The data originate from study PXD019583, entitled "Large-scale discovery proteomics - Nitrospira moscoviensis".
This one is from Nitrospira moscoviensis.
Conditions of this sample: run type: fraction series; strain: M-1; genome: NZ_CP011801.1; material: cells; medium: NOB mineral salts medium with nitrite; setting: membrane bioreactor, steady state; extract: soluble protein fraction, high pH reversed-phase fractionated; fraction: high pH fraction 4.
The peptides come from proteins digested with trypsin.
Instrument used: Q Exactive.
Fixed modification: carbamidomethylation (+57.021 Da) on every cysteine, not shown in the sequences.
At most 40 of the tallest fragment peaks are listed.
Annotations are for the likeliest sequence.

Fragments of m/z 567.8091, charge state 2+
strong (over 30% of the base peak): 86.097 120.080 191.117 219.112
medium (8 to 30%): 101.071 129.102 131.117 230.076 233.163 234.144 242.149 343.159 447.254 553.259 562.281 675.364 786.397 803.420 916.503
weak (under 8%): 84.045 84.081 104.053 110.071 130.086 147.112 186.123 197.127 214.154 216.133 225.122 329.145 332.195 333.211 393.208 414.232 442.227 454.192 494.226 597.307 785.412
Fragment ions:
* 147.112 = y1
* 234.144 = y2
* 333.211 = y3
* 447.254 = y4
* 562.281 = y5
* 675.364 = y6
* 803.420 = y7
* 916.503 = y8
* 219.112 = b2
* 332.195 = b3
* 129.102 = y1-H2O
* 130.086 = y1-NH3
* 216.133 = y2-H2O
* 785.412 = y7-H2O
* 786.397 = y7-NH3
* 393.208 = y7-H2O^2
* 191.117 = a2
* 214.154 = int LQ-CO
* 230.076 = int DN
* 242.149 = int LQ
* 329.145 = int DNV
* 343.159 = int IDN
* 442.227 = int IDNV
* 84.045 = Q-NH3 immonium
* 84.081 = K-NH3 immonium
* 86.097 = L/I immonium
* 101.071 = Q immonium
* 120.080 = F immonium
Hits:
1. AFLQIDNVSK (confidence 99%)
Modified residues: none | Error: -3.9 ppm | Explained intensity: 89% | From protein: ABC transporter, ATP-binding protein NrtD (NITMOv2_1273, A0A0K2G9Q5) | Position in protein: 2-11 | Protein's organism: Nitrospira moscoviensis | Neutral mass: 1133.604 Da